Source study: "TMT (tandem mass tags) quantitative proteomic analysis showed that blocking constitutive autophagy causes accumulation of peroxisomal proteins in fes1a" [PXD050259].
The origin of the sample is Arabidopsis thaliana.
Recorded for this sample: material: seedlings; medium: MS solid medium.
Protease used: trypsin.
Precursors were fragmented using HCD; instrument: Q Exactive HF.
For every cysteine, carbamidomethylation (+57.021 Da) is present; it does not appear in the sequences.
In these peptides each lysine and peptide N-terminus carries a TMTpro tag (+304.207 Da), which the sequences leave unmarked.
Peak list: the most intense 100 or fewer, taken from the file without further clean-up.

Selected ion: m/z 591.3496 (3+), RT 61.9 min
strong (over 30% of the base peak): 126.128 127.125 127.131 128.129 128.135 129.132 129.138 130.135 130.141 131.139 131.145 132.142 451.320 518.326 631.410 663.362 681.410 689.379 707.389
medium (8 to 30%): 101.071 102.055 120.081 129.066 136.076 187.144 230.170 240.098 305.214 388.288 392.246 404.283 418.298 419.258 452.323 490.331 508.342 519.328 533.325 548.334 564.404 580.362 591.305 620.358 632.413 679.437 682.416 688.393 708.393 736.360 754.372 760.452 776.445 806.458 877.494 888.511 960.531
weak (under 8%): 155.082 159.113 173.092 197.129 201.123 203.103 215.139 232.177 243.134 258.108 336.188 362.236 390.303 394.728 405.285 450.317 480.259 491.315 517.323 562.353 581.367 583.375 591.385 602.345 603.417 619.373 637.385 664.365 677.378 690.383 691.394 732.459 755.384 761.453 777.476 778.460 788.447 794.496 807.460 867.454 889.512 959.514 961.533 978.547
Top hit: LDSSVATITEK - 99%
Modified residues: only the fixed ones; Elemental formula: C65[13C]14H136N14[15N]4O26; Monoisotopic mass: 1771.0224 Da; Explained intensity: 65%; Cleavages seen: 10 of 10; Measured neutral mass: 1771.027 Da
Ion assignments:
451.320,y(1)
580.362,y(2)
681.410,y(3)
794.496,y(4)
418.298,b(1)
533.325,b(2)
620.358,b(3)
707.389,b(4)
806.458,b(5)
877.494,b(6)
978.547,b(7)
562.353,y(2)-H2O
602.345,b(3)-H2O
689.379,b(4)-H2O
788.447,b(5)-H2O
960.531,b(7)-H2O
390.303,a(1)
778.460,a(5)
102.055,E immonium
305.214,cleaved tag
126.128,tag reporter
127.125,tag reporter
127.131,tag reporter
128.129,tag reporter
128.135,tag reporter
129.132,tag reporter
129.138,tag reporter
130.135,tag reporter
130.141,tag reporter
131.139,tag reporter
131.145,tag reporter
132.142,tag reporter
452.323,y(1) iso1
581.367,y(2) iso1
682.416,y(3) iso1
690.383,b(4)-H2O iso1
708.393,b(4) iso1
807.460,b(5) iso1
961.533,b(7)-H2O iso1